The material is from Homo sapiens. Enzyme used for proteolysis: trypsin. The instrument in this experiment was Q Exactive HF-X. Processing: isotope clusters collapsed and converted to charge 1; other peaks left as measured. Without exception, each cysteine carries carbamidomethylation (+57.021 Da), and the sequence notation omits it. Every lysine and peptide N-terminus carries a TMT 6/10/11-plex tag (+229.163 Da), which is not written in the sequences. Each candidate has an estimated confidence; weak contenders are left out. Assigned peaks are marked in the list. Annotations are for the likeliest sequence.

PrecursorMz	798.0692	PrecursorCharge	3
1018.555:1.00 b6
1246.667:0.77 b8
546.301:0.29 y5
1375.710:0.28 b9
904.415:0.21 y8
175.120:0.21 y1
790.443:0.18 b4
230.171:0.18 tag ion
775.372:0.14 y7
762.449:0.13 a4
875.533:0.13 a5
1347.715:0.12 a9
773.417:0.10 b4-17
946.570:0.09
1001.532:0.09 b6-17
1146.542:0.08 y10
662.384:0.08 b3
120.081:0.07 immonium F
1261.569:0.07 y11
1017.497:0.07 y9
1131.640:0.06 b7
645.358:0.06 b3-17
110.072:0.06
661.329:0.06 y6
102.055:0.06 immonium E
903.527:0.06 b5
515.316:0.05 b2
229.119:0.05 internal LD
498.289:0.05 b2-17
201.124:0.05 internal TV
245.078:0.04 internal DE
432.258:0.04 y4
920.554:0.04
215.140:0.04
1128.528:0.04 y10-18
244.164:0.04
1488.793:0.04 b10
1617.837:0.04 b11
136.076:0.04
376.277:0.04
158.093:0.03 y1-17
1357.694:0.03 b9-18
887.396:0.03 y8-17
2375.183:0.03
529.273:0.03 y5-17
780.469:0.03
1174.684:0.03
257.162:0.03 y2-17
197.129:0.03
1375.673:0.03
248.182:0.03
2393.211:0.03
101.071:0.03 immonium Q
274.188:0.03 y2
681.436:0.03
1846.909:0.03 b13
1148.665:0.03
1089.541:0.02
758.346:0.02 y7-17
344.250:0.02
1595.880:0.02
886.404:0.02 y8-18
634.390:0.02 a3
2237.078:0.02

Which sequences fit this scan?
REFQLDLDEIENDNGTVR
Estimated confidence: 0.99

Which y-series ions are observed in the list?
y1, y2, y4, y5, y6, y7, y8, y9, y10 and y11.

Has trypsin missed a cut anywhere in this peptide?
Total missed: 1 (after R1).

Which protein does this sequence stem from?
Cytoskeleton-associated protein 5 (CKAP5, Q14008), residues 1482 to 1499.